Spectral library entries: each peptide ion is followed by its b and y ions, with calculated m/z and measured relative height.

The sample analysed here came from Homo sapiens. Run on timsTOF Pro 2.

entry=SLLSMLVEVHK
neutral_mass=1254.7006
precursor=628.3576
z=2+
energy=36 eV
201.123; 57 b2+
383.240; 66 y3+
401.239; 37 b4+
512.283; 57 y4+
532.280; 49 b5+
611.351; 100 y5+
645.364; 16 b6+
724.435; 49 y6+
855.476; 26 y7+
942.508; 76 y8+
1055.592; 53 y9+
//

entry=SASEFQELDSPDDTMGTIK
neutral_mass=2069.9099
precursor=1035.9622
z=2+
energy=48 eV
522.219; 100 b5+
549.307; 60 y5+
650.278; 46 b6+
779.321; 32 b7+
977.461; 48 y9+
1007.432; 11 b9+
1064.493; 32 y10+
1094.464; 82 b10+
1179.520; 32 y11+
1292.604; 26 y12+
//

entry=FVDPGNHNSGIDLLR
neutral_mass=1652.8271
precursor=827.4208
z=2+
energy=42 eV
362.171; 100 b3+
516.245; 83 b5+
629.398; 58 y5+
630.288; 97 b6+
686.420; 24 y6+
767.347; 66 b7+
773.452; 55 y7+
881.390; 34 b8+
887.495; 34 y8+
968.422; 21 b9+
1024.553; 55 y9+
1138.528; 44 b11+
1138.596; 34 y10+
1195.618; 15 y11+
1292.671; 67 y12+
//

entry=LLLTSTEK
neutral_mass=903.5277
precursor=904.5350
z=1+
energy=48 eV
377.203; 94 y3+
441.307; 71 b4+
464.235; 100 y4+
565.283; 44 y5+
678.367; 70 y6+
758.429; 46 b7+
791.451; 68 y7+
//

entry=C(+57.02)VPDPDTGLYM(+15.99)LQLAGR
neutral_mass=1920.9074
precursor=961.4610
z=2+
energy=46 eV
260.106; 100 b2+
303.178; 52 y3+
416.262; 45 y4+
472.186; 33 b4+
544.320; 38 y5+
785.313; 37 b7+
804.440; 27 y7+
955.419; 31 b9+
967.503; 33 y8+
1080.587; 4 y9+
1118.482; 35 b10+
1137.609; 24 y10+
1353.683; 12 y12+
1450.736; 25 y13+
1565.763; 31 y14+
//

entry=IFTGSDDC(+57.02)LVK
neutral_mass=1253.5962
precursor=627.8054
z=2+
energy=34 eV
246.181; 68 y2+
261.160; 37 b2+
519.296; 52 y4+
634.323; 53 y5+
749.350; 39 y6+
836.382; 63 y7+
893.403; 95 y8+
994.451; 100 y9+
1009.430; 24 b9+
1141.519; 47 y10+
//

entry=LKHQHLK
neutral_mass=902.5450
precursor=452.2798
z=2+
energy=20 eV
379.245; 100 b3+
397.256; 82 y3+
507.304; 87 b4+
525.314; 99 y4+
644.363; 88 b5+
662.373; 88 y5+
757.447; 85 b6+
790.468; 50 y6+
//

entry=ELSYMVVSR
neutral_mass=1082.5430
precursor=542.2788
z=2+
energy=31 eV
361.219; 36 y3+
460.288; 100 y4+
493.229; 56 b4+
591.328; 39 y5+
754.392; 34 y6+
841.424; 37 y7+
//